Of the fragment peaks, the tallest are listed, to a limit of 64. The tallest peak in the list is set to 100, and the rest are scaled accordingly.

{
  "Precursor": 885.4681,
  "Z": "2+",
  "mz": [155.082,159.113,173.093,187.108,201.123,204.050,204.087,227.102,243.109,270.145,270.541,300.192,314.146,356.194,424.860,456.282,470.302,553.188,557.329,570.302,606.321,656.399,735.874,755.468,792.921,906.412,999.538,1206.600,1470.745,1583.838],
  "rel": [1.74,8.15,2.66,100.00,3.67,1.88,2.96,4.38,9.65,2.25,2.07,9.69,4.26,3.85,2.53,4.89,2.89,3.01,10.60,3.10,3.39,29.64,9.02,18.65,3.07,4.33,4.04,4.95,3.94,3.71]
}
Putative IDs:
- SVIKEVVEDGTANQLPA (secure)
Modified residues: none | Theoretical neutral mass: 1768.9207 Da | Mass error: +0.5 ppm | Bond coverage: 8 of 16 | Organism: Mus musculus
Assigned peaks:
b2 +SV: 187.108
b3 +I: 300.192
b5 +KE: 557.329
b6 +V: 656.399
b7 +V: 755.468
b9 +ED: 999.538
b14: 1470.745
b14^2+: 735.874
b15 +L: 1583.838
b11-18^2+: 570.302
a2: 159.113
TA-18 internal: 155.082
TA internal: 173.093
NQ internal: 243.109
ANQ internal: 314.146
NQL internal: 356.194
KEVV internal: 456.282
VIKE internal: 470.302

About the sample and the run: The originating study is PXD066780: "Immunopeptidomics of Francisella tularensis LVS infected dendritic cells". Prep note: protease digestion skipped. Acquisition instrument: Q Exactive.